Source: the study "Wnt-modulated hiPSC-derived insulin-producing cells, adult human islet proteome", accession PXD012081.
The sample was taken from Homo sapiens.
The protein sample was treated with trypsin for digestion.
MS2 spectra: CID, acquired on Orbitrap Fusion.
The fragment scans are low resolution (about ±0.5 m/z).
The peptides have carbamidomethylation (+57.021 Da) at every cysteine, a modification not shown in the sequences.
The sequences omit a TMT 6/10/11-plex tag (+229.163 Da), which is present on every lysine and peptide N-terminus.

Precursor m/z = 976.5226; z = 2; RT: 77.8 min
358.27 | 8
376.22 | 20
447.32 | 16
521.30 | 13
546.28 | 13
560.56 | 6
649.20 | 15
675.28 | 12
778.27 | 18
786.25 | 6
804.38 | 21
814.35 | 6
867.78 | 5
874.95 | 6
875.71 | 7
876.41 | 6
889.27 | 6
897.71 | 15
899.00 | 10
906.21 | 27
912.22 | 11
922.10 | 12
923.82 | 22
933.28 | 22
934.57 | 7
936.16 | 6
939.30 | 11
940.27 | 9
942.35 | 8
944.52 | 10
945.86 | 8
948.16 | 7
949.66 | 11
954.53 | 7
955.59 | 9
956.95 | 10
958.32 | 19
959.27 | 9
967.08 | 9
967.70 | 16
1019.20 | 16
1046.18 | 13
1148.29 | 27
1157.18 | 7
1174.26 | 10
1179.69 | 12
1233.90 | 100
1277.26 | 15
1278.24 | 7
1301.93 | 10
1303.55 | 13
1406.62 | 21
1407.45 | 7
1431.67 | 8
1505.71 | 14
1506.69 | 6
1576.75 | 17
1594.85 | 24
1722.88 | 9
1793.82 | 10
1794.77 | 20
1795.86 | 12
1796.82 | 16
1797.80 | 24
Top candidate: QYQEQLEEEVAK, probability 99%
PTMs: only the fixed ones
Theoretical neutral mass: 1951.0304 Da
Share of listed intensity explained: 42%
Bonds covered: 11 of 11
Taxon: Homo sapiens
Precursor neutral mass: 1951.031 Da
Order not shown by the fragments: none
Assigned peaks: b1 358.27 | y1 376.22 | y2 447.32 | b2 521.30 | y3 546.28 | b3 649.20 | y4 675.28 | b4 778.27 | y5-H2O 786.25 | y5 804.38 | b5-NH3 889.27 | b5 906.21 | y6 933.28 | p-H2O^2 967.70 | b6 1019.20 | b7 1148.29 | y9 1303.55 | b9 1406.62 | b9 iso1 1407.45 | y10 1431.67 | b10 1505.71 | b10 iso1 1506.69 | b11 1576.75 | y11 1594.85